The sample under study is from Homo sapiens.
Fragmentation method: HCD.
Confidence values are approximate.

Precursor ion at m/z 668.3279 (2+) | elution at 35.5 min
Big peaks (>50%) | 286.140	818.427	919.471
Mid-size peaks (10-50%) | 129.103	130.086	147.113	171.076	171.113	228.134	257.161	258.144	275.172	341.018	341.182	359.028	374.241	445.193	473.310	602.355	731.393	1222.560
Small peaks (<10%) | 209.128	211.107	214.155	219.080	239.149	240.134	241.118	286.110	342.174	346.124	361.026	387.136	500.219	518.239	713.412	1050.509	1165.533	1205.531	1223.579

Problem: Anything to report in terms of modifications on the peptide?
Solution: No modification to report.

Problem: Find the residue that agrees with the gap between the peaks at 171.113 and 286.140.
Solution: The gap comes to 115.027. The residue that fits is aspartate (D), residue mass 115.027.

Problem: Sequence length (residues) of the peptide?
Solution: A total of 12 residues.

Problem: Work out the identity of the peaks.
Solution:
y1 +K: 147.113
y2 +Q: 275.172
y3 +V: 374.241
y4 +V: 473.310
y5 +E: 602.355
y6 +E: 731.393
y7 +S: 818.427
y8 +T: 919.471
y9 +M: 1050.509
y10 +D: 1165.533
y11 +G: 1222.560
b2 +LG: 171.113
b3 +D: 286.140
y1-H2O: 129.103
y1-NH3: 130.086
y2-H2O: 257.161
y11-NH3: 1205.531
b5-H2O: 500.219
a3: 258.144
internal VQ: 228.134
internal SEE: 346.124
internal SEEV: 445.193

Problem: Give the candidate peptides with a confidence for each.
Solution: LGDMTSEEVVQK (prob. 99%)

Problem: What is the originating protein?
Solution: Cathepsin K (CTSK, P43235), residues 78 to 89.